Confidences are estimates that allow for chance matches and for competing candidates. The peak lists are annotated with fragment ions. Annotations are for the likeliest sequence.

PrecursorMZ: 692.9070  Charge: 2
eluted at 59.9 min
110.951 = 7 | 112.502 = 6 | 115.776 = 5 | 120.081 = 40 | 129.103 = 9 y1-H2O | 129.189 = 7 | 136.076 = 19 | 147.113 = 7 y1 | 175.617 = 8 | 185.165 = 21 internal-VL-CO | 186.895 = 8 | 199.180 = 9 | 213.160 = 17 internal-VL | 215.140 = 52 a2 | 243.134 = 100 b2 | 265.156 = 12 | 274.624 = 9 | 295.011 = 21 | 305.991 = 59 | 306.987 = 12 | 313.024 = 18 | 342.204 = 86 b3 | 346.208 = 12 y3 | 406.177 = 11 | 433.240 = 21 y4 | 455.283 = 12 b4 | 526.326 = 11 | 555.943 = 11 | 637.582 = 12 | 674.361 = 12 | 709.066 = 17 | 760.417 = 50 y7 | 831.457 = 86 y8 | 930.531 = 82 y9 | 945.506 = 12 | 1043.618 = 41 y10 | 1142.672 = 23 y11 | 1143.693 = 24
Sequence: LEVLVADLVSAQK [0.99]
Theoretical neutral mass: 1383.7973 Da | Intensity explained: 64% | From protein: Baculoviral IAP repeat-containing protein 8 (BIRC8, Q96P09) | Residues: 146-158 | Protein's organism: Homo sapiens | Observed mass: 1383.799 Da

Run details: This sample is of Homo sapiens origin. Peptide fragmentation: HCD.